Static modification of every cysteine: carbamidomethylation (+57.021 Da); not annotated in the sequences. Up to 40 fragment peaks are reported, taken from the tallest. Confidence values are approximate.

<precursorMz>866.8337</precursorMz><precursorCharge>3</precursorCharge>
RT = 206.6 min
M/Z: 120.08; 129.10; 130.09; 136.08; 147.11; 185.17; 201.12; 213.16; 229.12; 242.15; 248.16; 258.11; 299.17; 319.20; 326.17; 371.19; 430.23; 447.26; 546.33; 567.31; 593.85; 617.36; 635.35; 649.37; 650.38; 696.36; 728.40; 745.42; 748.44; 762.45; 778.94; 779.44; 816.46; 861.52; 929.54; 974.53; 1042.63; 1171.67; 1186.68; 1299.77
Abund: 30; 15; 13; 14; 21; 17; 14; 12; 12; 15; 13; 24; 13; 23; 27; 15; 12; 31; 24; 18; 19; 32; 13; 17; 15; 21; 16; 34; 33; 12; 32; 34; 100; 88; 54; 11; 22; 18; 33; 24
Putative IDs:
1) VLGDLHLLPLDLQELIAQAVQATK, probability 0.99
Modified residues: none; Chemical formula: C118H200N30O35; Calculated mass: 2597.4792 Da; Precursor mass error: +0.0 ppm; Intensity explained: 92%; Bonds covered: 17 of 23
Fragment assignments:
129.10,y1-H2O
130.09,y1-NH3
147.11,y1
185.17,a2
201.12,internal-DL-CO
213.16,b2
229.12,internal-DL
242.15,internal-LQ
248.16,y2
258.11,internal-QE
299.17,internal-QAV
319.20,y3
326.17,internal-PLD
371.19,internal-LQE
430.23,y4-NH3
447.26,y4
546.33,y5
567.31,internal-PLDLQ
593.85,b11++
617.36,y6
635.35,b6
650.38,b12++
696.36,internal-PLDLQE
728.40,y7-NH3
745.42,y7
748.44,b7
778.94,b14++
779.44,b14++ M+1
816.46,y8
861.52,b8
929.54,y9
1042.63,y10
1171.67,y11
1186.68,b11
1299.77,b12

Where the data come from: Taxonomy: Homo sapiens. Experimental condition: run type: fraction series; strain: HEK293; material: cells; dose: 250 µg peptide; fraction: 03. The protease used was trypsin. Fragmented using HCD.